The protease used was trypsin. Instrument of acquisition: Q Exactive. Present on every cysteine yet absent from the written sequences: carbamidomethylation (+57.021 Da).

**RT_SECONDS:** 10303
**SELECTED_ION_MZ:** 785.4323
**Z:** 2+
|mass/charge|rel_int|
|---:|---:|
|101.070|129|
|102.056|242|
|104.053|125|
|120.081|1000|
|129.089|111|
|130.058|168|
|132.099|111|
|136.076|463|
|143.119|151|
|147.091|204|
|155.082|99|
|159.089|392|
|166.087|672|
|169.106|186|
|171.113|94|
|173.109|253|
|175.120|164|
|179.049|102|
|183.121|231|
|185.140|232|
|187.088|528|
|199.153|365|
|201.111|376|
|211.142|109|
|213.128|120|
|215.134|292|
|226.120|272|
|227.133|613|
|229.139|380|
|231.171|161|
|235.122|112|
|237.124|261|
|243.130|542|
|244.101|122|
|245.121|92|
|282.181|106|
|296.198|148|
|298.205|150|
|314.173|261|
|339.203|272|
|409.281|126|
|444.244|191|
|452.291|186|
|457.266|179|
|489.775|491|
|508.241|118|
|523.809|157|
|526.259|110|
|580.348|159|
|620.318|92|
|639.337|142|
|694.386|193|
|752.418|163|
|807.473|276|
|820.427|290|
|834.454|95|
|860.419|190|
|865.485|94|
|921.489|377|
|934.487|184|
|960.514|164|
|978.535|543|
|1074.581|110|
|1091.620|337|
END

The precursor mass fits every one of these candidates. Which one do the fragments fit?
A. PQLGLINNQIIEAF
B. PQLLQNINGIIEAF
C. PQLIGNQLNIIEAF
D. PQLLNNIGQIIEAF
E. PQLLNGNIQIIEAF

The peptide is PQLLQNINGIIEAF (B). Matches among the b and y ions: 6 for A, 10 for B, 7 for C, 7 for D and 7 for E.

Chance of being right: 99%
Fragment ions:
- 120.08: Imm-F
- 166.09: y1
- 978.54: b9
- 1091.62: b10
- 807.47: b7
- 226.12: b2
- 339.20: b3
- 314.17: internal-IEA
- 237.12: y2
- 102.06: Imm-E
- 694.39: b6
- 452.29: b4
- 960.51: b9-H2O
- 580.35: b5
- 101.07: Imm-Q
- 1074.58: b10-NH3